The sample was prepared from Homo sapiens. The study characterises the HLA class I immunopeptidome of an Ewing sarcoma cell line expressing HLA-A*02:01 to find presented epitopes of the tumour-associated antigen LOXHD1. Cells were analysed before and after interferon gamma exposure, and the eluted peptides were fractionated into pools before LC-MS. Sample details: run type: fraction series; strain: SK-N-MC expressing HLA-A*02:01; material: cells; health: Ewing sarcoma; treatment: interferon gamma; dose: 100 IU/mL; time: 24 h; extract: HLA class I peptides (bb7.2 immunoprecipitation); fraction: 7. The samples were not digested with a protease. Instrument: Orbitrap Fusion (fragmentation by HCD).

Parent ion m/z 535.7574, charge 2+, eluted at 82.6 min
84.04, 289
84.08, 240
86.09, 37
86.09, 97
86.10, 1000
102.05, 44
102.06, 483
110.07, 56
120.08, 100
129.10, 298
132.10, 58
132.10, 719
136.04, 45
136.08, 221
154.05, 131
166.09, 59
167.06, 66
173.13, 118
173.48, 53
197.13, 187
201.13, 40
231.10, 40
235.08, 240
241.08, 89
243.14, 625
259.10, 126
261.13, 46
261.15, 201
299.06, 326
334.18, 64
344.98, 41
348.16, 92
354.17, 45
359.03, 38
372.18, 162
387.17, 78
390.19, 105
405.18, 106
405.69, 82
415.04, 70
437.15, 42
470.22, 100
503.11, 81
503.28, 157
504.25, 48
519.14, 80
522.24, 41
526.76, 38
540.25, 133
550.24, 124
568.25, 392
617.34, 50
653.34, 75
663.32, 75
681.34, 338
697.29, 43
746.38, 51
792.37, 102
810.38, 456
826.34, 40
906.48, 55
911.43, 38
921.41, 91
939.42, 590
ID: SM[Oxidation]IGYIEEL [0.99]
Modifications: oxidation on M2
Formula: C47H75N9O17S
Calculated monoisotopic mass: 1069.5002 Da
Backbone bonds with an ion: 7 of 8
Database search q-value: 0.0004
Protein match: Leukemia inhibitory factor receptor (LIFR, P42702)
Protein positions: 714-722
Protein's organism: Homo sapiens
Precursor neutral mass: 1069.500 Da
Residues whose order the peaks leave open: S1-M2
Fragment assignments:
84.04, 289 <imm E-18>
84.08, 240 <?>
86.09, 37 <?>
86.09, 97 <?>
86.10, 1000 <imm L/I>
102.05, 44 <?>
102.06, 483 <imm E>
110.07, 56 <?>
120.08, 100 <?>
129.10, 298 <?>
132.10, 58 <?>
132.10, 719 <y_1>
136.04, 45 <?>
136.08, 221 <imm Y>
154.05, 131 <?>
166.09, 59 <?>
167.06, 66 <?>
173.13, 118 <?>
173.48, 53 <?>
197.13, 187 <?>
201.13, 40 <?>
231.10, 40 <internal EE-28>
235.08, 240 <b_2>
241.08, 89 <internal EE-18>
243.14, 625 <y_2-18>
259.10, 126 <internal EE>
261.13, 46 <internal M[Oxidation]I>
261.15, 201 <y_2>
299.06, 326 <?>
334.18, 64 <internal IGY>
344.98, 41 <?>
348.16, 92 <b_3>
354.17, 45 <?>
359.03, 38 <?>
372.18, 162 <y_3-18>
387.17, 78 <b_4-18>
390.19, 105 <y_3>
405.18, 106 <b_4>
405.69, 82 <?>
415.04, 70 <?>
437.15, 42 <?>
470.22, 100 <?>
503.11, 81 <?>
503.28, 157 <y_4>
504.25, 48 <b_5-64>
519.14, 80 <?>
522.24, 41 <?>
526.76, 38 <parent-18(2+)>
540.25, 133 <a_5>
550.24, 124 <b_5-18>
568.25, 392 <b_5>
617.34, 50 <b_6-64>
653.34, 75 <a_6>
663.32, 75 <b_6-18>
681.34, 338 <b_6>
697.29, 43 <?>
746.38, 51 <b_7-64>
792.37, 102 <b_7-18>
810.38, 456 <b_7>
826.34, 40 <?>
906.48, 55 <?>
911.43, 38 <a_8>
921.41, 91 <b_8-18>
939.42, 590 <b_8>